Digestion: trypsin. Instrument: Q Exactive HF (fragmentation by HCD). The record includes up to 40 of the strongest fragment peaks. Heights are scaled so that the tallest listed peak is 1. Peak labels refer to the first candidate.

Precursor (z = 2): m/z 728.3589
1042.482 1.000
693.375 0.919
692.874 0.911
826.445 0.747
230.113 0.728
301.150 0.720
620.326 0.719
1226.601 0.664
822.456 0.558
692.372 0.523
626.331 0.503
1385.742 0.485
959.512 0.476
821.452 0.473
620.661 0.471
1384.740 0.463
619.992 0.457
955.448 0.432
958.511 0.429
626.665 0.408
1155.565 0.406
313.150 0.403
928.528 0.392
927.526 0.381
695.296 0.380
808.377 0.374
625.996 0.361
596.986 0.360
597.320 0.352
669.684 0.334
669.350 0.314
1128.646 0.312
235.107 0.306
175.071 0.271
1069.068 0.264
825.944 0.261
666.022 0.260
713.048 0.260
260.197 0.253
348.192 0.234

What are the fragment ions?
y5: 695.296
y6 +I: 808.377
y7 +F: 955.448
y8 +S: 1042.482
y9 +L: 1155.565
y10 +A: 1226.601
b2 +TQ: 230.113
b3 +A: 301.150
LSF internal: 348.192

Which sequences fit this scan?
{"TQALSFIMQC[Carbamidomethyl]TR": "99%"}

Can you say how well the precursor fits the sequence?
+1.5 ppm, based on a calculated m/z of 728.3578.

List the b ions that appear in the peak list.
b2 and b3.

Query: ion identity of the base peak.
The ion y8 gives the peak at m/z 1042.482; it corresponds to the last 8 residues (SFIMQCTR), charge 1+.

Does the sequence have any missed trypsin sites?
The peptide contains none.